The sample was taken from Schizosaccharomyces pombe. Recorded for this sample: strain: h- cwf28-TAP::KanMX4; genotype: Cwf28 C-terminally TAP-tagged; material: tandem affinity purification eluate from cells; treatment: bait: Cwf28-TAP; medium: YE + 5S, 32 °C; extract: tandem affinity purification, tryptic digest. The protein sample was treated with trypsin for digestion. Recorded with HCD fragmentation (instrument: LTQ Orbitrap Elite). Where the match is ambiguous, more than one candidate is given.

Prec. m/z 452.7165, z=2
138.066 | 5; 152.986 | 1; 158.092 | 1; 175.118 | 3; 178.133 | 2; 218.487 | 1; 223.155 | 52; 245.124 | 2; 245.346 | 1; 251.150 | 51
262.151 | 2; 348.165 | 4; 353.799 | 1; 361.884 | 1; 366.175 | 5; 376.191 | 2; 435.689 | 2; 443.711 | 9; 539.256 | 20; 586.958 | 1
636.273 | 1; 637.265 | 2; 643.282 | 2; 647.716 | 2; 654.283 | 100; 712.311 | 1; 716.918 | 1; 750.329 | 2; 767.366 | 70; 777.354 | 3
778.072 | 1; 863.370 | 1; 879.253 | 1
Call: HLDYNSR
Est. probability: 99%
PTMs: none
Theoretical neutral mass: 903.4199 Da
Mass error: -1.6 ppm
Species: Schizosaccharomyces pombe
Order taken from the database: none
Labelled peaks:
138.066 | 5 "unassigned"; 152.986 | 1 "unassigned"; 158.092 | 1 "y1-17"; 175.118 | 3 "y1"; 178.133 | 2 "unassigned"; 218.487 | 1 "unassigned"; 223.155 | 52 "a2"; 245.124 | 2 "y2-17"; 245.346 | 1 "unassigned"; 251.150 | 51 "b2"
262.151 | 2 "y2"; 348.165 | 4 "b3-18"; 353.799 | 1 "unassigned"; 361.884 | 1 "unassigned"; 366.175 | 5 "b3"; 376.191 | 2 "y3"; 435.689 | 2 "unassigned"; 443.711 | 9 "precursor-18^2"; 539.256 | 20 "y4"; 586.958 | 1 "unassigned"
636.273 | 1 "y5-18"; 637.265 | 2 "unassigned"; 643.282 | 2 "b5"; 647.716 | 2 "unassigned"; 654.283 | 100 "y5"; 712.311 | 1 "unassigned"; 716.918 | 1 "unassigned"; 750.329 | 2 "unassigned"; 767.366 | 70 "y6"; 777.354 | 3 "unassigned"
778.072 | 1 "unassigned"; 863.370 | 1 "unassigned"; 879.253 | 1 "unassigned"